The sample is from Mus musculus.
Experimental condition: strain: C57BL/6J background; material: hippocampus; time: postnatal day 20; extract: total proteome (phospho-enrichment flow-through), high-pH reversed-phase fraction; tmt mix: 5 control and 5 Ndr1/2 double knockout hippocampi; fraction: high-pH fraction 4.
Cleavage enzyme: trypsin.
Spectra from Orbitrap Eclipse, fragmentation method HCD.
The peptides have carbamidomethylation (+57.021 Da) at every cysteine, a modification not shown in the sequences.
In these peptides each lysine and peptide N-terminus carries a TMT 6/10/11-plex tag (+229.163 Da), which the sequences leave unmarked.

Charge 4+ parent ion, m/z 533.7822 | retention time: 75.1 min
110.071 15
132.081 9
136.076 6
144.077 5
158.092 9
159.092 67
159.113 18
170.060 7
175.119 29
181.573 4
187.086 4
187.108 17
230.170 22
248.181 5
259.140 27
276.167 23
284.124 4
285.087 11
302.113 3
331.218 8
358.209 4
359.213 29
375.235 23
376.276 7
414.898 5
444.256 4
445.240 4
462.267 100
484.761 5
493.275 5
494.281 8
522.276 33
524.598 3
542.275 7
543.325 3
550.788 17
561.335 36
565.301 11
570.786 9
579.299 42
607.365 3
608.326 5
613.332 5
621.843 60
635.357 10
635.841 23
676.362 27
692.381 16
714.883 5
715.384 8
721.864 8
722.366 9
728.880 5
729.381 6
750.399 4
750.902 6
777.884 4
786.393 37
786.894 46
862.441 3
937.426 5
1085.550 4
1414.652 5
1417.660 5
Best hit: EYIGHRDGIWDVSVTR - 99%
Modified residues: only the fixed ones | Elemental formula: C92[13C]4H147N26[15N]O28 | Monoisotopic mass: 2131.1013 Da | Intensity explained: 79% | Bonds covered: 14 of 15 | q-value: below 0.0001 | Protein: WD repeat-containing protein 37 (Wdr37, Q8CBE3) | Protein's organism: Mus musculus | Residues the ladder does not order: H5-R6
Peak assignments: y1 +R = 175.119 | y2 +T = 276.167 | y3 +V = 375.235 | y4 +S = 462.267 | y5 +V = 561.335 | y6 +D = 676.362 | y7 +W = 862.441 | b1 +E = 359.213 | b2 +Y = 522.276 | b3 +I = 635.357 | b4 +G = 692.381 | b6^2 +HR = 493.275 | b7^2 +D = 550.788 | b8^2 +G = 579.299 | b9^2 +I = 635.841 | b10^2 +W = 728.880 | b11^2 +D = 786.393 | b11^3 = 524.598 | y1-NH3 = 158.092 | y2-NH3 = 259.140 | y3-NH3 = 358.209 | y4-H2O = 444.256 | y4-NH3 = 445.240 | y5-H2O = 543.325 | b6-NH3^2 = 484.761 | b7-NH3^2 = 542.275 | b8-NH3^2 = 570.786 | b11-NH3^2 = 777.884 | a1 = 331.218 | a2 = 494.281 | a3 = 607.365 | int VS-CO = 159.113 | int VS = 187.108 | int WD = 302.113 | immonium H = 110.071 | immonium Y = 136.076 | immonium W = 159.092 | cleaved tag = 230.170 | b10^2 iso1 = 729.381 | b11^2 iso1 = 786.894